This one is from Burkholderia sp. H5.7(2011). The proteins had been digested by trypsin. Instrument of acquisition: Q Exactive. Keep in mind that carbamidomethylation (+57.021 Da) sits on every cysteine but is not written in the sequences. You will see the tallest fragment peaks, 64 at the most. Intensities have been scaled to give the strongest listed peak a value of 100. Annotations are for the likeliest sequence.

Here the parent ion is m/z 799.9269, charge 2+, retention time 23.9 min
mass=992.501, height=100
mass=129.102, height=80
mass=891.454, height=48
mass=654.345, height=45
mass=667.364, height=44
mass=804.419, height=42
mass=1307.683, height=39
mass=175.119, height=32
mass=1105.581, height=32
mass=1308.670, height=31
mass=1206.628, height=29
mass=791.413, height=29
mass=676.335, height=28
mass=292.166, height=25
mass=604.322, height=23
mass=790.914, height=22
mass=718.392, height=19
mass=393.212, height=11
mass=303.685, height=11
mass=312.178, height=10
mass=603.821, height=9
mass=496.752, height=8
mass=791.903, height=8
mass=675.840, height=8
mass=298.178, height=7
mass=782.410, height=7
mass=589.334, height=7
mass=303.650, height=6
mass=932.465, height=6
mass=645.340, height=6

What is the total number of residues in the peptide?
14 residues.

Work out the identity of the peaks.
| m/z | ion |
|---|---|
| 175.119 | y1 |
| 292.166 | b2 |
| 312.178 | y2 |
| 393.212 | b3 |
| 496.752 | y9(2+) |
| 589.334 | b5-H2O |
| 603.821 | y11(2+) |
| 645.340 | y12-H2O(2+) |
| 654.345 | y12(2+) |
| 667.364 | y6 |
| 718.392 | y13(2+) |
| 790.914 | prec-H2O(2+) |
| 791.413 | prec-NH3(2+) |
| 804.419 | y7 |
| 891.454 | y8 |
| 992.501 | y9 |
| 1105.581 | y10 |
| 1206.628 | y11 |
| 1307.683 | y12 |

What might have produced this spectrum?
YKTTITSHGGQIHR
Confidence: 0.99

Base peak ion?
Peak m/z 992.501 -> y9: the last 9 residues (TSHGGQIHR), charge 1+.

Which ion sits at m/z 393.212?
mz=393.212; ion=b3; description=the first 3 residues (YKT), charge 1+

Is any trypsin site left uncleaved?
Uncut after K2; total 1.

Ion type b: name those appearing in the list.
b2 and b3.